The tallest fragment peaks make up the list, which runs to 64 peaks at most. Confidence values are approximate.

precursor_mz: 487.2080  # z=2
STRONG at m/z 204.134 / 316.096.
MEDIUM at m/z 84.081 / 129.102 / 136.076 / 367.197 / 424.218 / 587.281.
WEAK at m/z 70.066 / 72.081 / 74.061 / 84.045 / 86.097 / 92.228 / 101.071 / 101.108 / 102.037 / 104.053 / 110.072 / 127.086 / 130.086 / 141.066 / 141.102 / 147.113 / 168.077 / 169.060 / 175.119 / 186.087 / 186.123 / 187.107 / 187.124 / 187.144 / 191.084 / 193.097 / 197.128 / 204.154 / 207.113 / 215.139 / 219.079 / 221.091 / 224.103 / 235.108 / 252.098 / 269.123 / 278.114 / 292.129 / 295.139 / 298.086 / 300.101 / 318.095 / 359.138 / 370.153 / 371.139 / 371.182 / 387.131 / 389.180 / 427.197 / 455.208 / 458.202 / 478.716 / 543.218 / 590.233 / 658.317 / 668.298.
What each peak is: {"147.113": "y(1)", "204.134": "y(2)", "367.197": "y(3)", "424.218": "y(4)", "587.281": "y(5)", "658.317": "y(6)", "169.060": "b(2)", "316.096": "b(3)", "387.131": "b(4)", "129.102": "y(1)-H2O", "130.086": "y(1)-NH3", "186.123": "y(2)-H2O", "187.107": "y(2)-NH3", "252.098": "b(3)-CH4SO", "298.086": "b(3)-H2O", "543.218": "b(6)-CH4SO", "84.045": "a(1)", "141.066": "a(2)", "359.138": "a(4)", "455.208": "precursor-CH4SO^2+", "191.084": "int. M(+15.99)A-CO", "193.097": "int. YG-CO", "207.113": "int. AY-CO", "219.079": "int. M(+15.99)A", "221.091": "int. YG", "235.108": "int. AY", "278.114": "int. GYG", "292.129": "int. AYG", "84.081": "immonium K-NH3", "101.071": "immonium Q", "101.108": "immonium K", "104.053": "immonium M", "136.076": "immonium Y", "187.124": "y(2)-H2O isotope"}
Candidate peptides:
1) (-17.03)-QGM(+15.99)AYGYGK (high)
Mods: cyclisation to pyroglutamate on the N-terminus and oxidation on M3; Monoisotopic mass: 972.4011 Da; Share of listed intensity explained: 83%; Backbone bonds with an ion: 7 of 8; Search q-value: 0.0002; Protein: Larval serum protein 1 alpha chain (Lsp1alpha, P11995); Location: 214-222; Taxon: Drosophila melanogaster; Precursor neutral mass: 972.401 Da; Residues whose order the peaks leave open: Q1-G2

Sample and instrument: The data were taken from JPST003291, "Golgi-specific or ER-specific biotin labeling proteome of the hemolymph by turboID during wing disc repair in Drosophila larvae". Species sampled: Drosophila melanogaster. The sample: material: larval hemolymph; genotype: fat body Mgat2-V5-TurboID (Golgi-targeted); treatment: wing disc ablation. Protease: trypsin. Instrument: Q Exactive; fragmentation: HCD.